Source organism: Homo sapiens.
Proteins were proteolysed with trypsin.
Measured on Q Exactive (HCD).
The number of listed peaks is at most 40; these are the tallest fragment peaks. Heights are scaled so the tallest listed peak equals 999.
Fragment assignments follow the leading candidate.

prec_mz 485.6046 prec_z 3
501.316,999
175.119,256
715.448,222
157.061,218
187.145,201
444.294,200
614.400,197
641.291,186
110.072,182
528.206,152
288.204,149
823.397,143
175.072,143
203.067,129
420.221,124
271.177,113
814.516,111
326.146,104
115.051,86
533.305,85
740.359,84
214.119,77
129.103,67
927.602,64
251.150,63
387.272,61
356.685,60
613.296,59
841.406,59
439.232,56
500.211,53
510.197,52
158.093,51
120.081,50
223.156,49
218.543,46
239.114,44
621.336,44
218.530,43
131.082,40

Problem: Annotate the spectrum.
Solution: 175.119 y1; 288.204 y2; 387.272 y3; 444.294 y4; 501.316 y5; 614.400 y6; 715.448 y7; 814.516 y8; 927.602 y9; 203.067 b2; 528.206 b5; 641.291 b6; 740.359 b7; 841.406 b8; 158.093 y1-NH3; 271.177 y2-NH3; 510.197 b5-H2O; 823.397 b8-H2O; 175.072 a2; 500.211 a5; 613.296 a6; 115.051 internal GG; 214.119 internal GGV; 223.156 internal HL-CO; 239.114 internal TH; 251.150 internal HL; 326.146 internal STH; 439.232 internal STHL; 110.072 imm H

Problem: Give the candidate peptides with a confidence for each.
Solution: SDSTHLVTLGGVLR
Estimated probability: 0.99
Not ruled out: n/a

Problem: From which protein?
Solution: Kelch-like protein 9 (KLHL9, Q9P2J3), residues 295 to 308.

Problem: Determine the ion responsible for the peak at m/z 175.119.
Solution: It is y1 at m/z 175.119: the last residue (R), charge 1+.

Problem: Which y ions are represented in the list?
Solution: y1, y2, y3, y4, y5, y6, y7, y8 and y9.

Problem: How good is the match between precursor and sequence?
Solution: The mass error is +2.1 ppm, as the calculated m/z is 485.6036.